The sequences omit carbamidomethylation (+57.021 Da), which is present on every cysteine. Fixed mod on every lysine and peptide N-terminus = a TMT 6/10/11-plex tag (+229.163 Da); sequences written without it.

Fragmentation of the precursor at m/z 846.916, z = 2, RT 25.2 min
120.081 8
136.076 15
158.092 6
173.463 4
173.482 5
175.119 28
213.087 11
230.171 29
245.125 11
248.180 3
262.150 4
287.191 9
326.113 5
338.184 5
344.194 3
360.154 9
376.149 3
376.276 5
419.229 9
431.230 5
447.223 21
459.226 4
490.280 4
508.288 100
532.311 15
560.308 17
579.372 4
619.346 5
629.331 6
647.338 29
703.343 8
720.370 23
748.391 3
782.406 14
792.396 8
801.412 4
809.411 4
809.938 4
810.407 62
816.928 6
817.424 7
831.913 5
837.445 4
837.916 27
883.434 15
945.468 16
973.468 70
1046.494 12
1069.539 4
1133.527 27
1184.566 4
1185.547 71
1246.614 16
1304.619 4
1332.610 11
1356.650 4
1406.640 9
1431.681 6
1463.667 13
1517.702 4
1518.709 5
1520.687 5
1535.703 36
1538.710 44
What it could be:
1. GCLSYYPDFVSR	very high, 99%
Mods: only the fixed ones | Molecular formula: C74[13C]4H114N17[15N]O22S | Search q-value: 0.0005 | Protein: Uncharacterized protein (CHLRE_01g001400v5, A8JD49)
Fragment matches: y1+ = 175.119, y2+ = 262.150, y4+ = 508.288, y6+ = 720.370, y7+ = 883.434, y8+ = 1046.494, y9+ = 1133.527, y10+ = 1246.614, y11+ = 1406.640, b1+ = 287.191, b2+ = 447.223, b3+ = 560.308, b4+ = 647.338, b5+ = 810.407, b6+ = 973.468, b8+ = 1185.547, b9+ = 1332.610, b10+ = 1431.681, b11+ = 1518.709, y1-NH3+ = 158.092, y2-NH3+ = 245.125, y3-NH3+ = 344.194, y4-H2O+ = 490.280, y6-NH3+ = 703.343, b4-H2O+ = 629.331, b5-H2O+ = 792.396, a2+ = 419.229, a3+ = 532.311, a4+ = 619.346, a5+ = 782.406, a6+ = 945.468, a9+ = 1304.619, prec-H2O++ = 837.916, int(PD) = 213.087, int(PDF) = 360.154, int(YPD) = 376.149, int(PDFV) = 459.226, F immonium = 120.081, Y immonium = 136.076, whole tag = 230.171

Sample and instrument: The sample material stems from Chlamydomonas reinhardtii. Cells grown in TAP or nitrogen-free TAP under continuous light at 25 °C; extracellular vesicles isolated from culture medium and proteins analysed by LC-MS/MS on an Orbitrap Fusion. Peptides were generated by digestion with trypsin. MS instrument: Orbitrap Fusion | fragmentation: HCD.